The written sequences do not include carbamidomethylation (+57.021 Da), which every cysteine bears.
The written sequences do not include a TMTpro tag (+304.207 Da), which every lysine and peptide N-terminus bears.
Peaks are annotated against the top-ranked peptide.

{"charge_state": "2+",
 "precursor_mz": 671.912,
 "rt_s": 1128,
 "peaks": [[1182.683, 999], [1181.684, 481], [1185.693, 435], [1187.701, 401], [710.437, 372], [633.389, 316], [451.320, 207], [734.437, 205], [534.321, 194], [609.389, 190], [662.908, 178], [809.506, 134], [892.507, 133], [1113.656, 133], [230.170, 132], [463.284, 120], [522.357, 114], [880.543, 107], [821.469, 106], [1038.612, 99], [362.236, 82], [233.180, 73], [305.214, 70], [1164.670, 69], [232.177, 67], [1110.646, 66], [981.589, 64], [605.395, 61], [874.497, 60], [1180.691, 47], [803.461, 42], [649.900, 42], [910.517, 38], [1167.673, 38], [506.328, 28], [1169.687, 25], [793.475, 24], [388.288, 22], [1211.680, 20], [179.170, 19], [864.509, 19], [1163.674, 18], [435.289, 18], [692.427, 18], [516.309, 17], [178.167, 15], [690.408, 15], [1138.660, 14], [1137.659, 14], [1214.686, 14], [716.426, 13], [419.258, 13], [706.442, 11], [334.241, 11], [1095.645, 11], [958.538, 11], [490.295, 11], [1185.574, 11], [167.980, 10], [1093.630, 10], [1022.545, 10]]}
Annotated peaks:
451.320: y1
522.357: y2
609.389: y3
710.437: y4
809.506: y5
880.543: y6
981.589: y7
362.236: b1
463.284: b2
534.321: b3
633.389: b4
734.437: b5
821.469: b6
892.507: b7
692.427: y4-18
516.309: b3-18
716.426: b5-18
803.461: b6-18
874.497: b7-18
334.241: a1
435.289: a2
506.328: a3
605.395: a4
706.442: a5
793.475: a6
864.509: a7
662.908: precursor-18^2+
305.214: whole tag
Candidates, best first:
1. GTAVTSAK | 99%
Modified residues: only the fixed ones; Formula: C46[13C]14H105N11[15N]4O18; Calculated mass: 1341.8113 Da; Matched intensity: 46%; Bonds covered: 7 of 7; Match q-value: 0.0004; Protein match: Serine hydrolase BPHL (Bphl, Q8R164); Protein positions: 36-43

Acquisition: The analysed material came from Mus musculus. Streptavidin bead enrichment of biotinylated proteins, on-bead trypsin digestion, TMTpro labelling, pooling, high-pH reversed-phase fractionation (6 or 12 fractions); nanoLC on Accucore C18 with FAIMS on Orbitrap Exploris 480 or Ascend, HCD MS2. enzyme=trypsin. Frag. method: HCD.